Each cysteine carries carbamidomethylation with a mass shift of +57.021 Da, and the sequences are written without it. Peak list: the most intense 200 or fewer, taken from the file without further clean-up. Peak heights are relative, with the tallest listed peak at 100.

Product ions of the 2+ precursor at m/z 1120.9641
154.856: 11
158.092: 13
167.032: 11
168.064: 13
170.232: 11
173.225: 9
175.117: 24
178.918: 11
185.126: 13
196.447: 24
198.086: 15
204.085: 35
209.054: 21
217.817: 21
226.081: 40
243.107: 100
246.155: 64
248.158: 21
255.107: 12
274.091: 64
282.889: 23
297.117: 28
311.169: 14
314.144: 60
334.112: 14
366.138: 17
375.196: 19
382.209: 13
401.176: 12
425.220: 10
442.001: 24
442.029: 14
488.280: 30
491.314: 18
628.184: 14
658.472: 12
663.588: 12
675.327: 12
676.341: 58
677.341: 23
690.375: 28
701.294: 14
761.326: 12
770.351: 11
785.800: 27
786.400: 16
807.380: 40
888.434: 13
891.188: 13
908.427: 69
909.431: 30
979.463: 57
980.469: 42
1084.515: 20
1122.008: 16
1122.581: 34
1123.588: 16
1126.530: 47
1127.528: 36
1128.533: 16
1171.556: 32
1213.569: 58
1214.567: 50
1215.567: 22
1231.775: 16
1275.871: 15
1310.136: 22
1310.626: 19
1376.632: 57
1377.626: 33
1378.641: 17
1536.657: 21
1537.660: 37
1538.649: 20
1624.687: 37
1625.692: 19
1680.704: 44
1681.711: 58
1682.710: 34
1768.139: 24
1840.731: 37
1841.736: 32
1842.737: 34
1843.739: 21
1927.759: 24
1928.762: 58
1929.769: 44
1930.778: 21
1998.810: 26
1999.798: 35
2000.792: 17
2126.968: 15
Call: NQASCGSCYSFATMGMLEAR
Certainty: 99%
Molecular formula: C90H141N27O32S4 | Calculated mass: 2239.9119 Da | Explained intensity: 58% | Source protein: Dipeptidyl peptidase 1 (CTSC, A0A671UTY8) | Location: 246-265 | Species: Sparus aurata | Neutral mass: 2239.914 Da
Annotated peaks: 158.092 y1-NH3, 175.117 y1, 226.081 b2-NH3, 243.107 b2, 246.155 y2, 297.117 b3-NH3, 314.144 b3, 375.196 y3, 401.176 b4, 488.280 y4, 676.341 y6, 677.341 y6 isotope, 807.380 y7, 908.427 y8, 909.431 y8 isotope, 979.463 y9, 980.469 y9 isotope, 1126.530 y10, 1127.528 y10 isotope, 1128.533 y10 2nd isotope, 1213.569 y11, 1214.567 y11 isotope, 1215.567 y11 2nd isotope, 1376.632 y12, 1377.626 y12 isotope, 1378.641 y12 2nd isotope, 1536.657 y13, 1537.660 y13 isotope, 1680.704 y15, 1681.711 y15 isotope, 1682.710 y15 2nd isotope, 1840.731 y16, 1841.736 y16 isotope, 1842.737 y16 2nd isotope, 1843.739 y16 3rd isotope, 1927.759 y17, 1998.810 y18, 1999.798 y18 isotope, 2000.792 y18 2nd isotope

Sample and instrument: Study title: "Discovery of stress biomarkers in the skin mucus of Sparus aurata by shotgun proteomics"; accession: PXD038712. Material from Sparus aurata was analysed. Experimental condition: material: skin mucus; treatment: hypoxia. Protease for the digest: trypsin. MS instrument: Q Exactive.